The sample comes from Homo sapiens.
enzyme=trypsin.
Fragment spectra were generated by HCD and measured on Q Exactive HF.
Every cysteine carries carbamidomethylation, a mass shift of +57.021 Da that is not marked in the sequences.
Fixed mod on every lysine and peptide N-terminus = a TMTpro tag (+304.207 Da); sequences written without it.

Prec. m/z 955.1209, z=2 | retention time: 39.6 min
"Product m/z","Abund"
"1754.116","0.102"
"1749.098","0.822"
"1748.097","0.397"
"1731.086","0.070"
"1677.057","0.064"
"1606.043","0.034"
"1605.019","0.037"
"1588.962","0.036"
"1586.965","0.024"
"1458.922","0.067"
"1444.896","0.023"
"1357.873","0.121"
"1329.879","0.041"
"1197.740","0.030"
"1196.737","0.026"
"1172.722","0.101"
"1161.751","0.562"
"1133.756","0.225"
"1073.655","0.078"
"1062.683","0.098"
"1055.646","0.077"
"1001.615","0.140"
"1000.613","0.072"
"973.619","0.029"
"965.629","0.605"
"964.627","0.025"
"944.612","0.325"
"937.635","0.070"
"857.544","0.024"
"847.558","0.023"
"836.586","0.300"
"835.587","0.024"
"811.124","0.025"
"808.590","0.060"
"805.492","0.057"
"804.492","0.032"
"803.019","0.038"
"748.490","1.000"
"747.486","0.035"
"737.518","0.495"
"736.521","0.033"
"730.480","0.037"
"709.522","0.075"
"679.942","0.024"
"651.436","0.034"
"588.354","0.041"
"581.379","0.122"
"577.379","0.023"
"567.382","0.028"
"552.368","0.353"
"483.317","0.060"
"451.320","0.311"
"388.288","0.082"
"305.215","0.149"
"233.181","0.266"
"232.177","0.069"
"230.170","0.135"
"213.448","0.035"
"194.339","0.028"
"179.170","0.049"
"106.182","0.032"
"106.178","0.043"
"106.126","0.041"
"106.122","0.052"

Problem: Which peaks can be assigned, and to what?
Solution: 305.215 (tag ion); 451.320 (y1); 552.368 (y2); 581.379 (b5²⁺); 651.436 (y3); 709.522 (a1); 730.480 (y4-H2O); 737.518 (b1); 748.490 (y4); 808.590 (a2); 836.586 (b2); 847.558 (y5); 937.635 (a3); 944.612 (y6); 965.629 (b3); 1055.646 (y7-H2O); 1062.683 (b4); 1073.655 (y7); 1133.756 (a5); 1161.751 (b5); 1172.722 (y8); 1329.879 (a7); 1357.873 (b7); 1458.922 (b8)

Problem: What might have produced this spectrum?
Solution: KVEPVPVTK, probability 0.99